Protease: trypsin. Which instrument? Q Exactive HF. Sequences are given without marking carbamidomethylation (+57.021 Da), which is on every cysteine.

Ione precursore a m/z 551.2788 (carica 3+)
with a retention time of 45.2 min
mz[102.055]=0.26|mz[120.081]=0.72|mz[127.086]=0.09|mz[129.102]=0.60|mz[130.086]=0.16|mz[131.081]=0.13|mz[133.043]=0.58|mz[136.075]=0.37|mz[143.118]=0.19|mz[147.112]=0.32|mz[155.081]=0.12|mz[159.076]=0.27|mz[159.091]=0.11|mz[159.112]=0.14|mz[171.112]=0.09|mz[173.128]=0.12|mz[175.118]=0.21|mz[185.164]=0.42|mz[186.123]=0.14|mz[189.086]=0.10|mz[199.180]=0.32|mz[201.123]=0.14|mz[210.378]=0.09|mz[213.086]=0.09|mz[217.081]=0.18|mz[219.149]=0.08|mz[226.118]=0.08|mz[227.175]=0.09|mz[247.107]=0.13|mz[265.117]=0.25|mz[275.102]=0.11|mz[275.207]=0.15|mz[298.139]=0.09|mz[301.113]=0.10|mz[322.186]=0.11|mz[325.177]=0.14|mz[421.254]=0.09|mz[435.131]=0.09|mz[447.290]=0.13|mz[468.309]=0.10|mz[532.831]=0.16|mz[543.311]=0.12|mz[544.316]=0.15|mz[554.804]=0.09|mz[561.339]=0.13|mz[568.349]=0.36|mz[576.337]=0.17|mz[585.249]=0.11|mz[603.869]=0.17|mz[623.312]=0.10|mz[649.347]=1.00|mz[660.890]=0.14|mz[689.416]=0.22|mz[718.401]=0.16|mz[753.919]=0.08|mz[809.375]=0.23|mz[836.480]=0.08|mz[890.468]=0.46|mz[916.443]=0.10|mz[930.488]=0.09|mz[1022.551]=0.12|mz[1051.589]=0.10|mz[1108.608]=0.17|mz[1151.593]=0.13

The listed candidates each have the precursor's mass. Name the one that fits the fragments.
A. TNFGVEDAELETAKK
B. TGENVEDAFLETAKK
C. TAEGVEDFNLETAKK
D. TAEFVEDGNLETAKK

Option B: TGENVEDAFLETAKK.

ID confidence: secure
Ion assignments: {"imm(F)": 120.081, "y1-18": 129.102, "y1": 147.112, "b2": 159.076, "imm(E)": 102.055, "y6": 689.416, "y5": 576.337, "y1-17": 130.086, "y2": 275.207, "y4": 447.290, "a2": 131.081, "y10": 1151.593, "y9": 1022.551, "internal GEN": 301.113, "y7": 836.480}